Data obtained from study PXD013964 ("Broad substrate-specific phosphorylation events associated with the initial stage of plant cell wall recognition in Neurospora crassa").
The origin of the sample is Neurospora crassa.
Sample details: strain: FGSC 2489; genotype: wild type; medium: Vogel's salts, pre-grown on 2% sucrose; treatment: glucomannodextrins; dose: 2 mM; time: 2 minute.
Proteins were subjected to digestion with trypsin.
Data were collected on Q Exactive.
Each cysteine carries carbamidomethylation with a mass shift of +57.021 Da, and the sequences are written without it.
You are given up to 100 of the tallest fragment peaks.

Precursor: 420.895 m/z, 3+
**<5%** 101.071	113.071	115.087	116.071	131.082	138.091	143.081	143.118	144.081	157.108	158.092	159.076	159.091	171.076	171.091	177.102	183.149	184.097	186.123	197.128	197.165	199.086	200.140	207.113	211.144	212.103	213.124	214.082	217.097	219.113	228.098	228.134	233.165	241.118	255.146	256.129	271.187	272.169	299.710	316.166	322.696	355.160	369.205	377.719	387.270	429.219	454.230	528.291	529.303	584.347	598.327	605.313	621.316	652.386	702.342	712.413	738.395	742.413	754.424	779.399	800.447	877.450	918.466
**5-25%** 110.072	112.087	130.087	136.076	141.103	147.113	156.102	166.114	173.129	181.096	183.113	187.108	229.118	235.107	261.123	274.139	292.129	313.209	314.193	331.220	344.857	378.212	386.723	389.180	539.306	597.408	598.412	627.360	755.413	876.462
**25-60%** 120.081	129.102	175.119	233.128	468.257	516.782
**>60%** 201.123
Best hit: DLPYQVVDRR
Confidence: confident, 99%
Mods: none
Formula: C55H89N17O17
Calculated monoisotopic mass: 1259.6622 Da
Matched intensity: 56%
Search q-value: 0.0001
Species: Neurospora crassa
Precursor neutral mass: 1259.663 Da
Annotation:
101.071  Q immonium
112.087  R-NH3 immonium
136.076  Y immonium
157.108  y1-H2O
158.092  y1-NH3
166.114  y2 2+
175.119  y1
183.149  internal LP-CO
200.140  internal QV-CO
201.123  a2
211.144  internal LP
228.134  internal QV
229.118  b2
233.128  internal PY-CO
261.123  internal PY
292.129  internal YQ
313.209  y2-H2O
314.193  y2-NH3
322.696  y5 2+
331.220  y2
344.857  y8 3+
377.719  y6-H2O 2+
378.212  y6-NH3 2+
386.723  y6 2+
389.180  internal PYQ
429.219  y3-NH3
468.257  y7 2+
516.782  y8 2+
528.291  y4-NH3
627.360  y5-NH3
702.342  internal PYQVVD
755.413  y6-NH3